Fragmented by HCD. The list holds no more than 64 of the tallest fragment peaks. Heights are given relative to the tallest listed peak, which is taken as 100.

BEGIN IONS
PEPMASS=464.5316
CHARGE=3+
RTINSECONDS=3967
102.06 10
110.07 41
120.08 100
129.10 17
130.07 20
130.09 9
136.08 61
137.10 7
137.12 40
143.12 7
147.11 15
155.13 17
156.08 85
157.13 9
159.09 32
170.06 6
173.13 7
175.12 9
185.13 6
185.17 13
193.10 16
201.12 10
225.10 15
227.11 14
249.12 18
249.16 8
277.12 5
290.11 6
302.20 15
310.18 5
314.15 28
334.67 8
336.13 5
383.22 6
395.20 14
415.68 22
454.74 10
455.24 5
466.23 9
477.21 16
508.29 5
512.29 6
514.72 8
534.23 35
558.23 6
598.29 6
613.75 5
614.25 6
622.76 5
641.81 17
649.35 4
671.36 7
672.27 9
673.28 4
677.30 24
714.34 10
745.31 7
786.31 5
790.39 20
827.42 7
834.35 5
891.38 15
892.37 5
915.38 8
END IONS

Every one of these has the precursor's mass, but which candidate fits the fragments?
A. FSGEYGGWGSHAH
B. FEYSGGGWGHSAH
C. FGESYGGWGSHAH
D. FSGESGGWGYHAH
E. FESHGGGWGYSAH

(E)
Looking at matched b and y ions, we get 3 for A, 6 for B, 3 for C, 3 for D and 13 for E.

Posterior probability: 0.99
Annotated peaks: 102.06 E immonium, 110.07 H immonium, 120.08 F immonium, 136.08 Y immonium, 156.08 y1+, 159.09 W immonium, 225.10 internal-SH, 227.11 y2+, 249.12 a2+, 277.12 b2+, 314.15 y3+, 477.21 y4+, 514.72 y10++, 534.23 y5+, 558.23 b5+, 613.75 y12-H2O++, 614.25 y12-H2O++ 13C, 622.76 y12++, 672.27 b7+, 834.35 y8+, 891.38 y9+, 915.38 b9+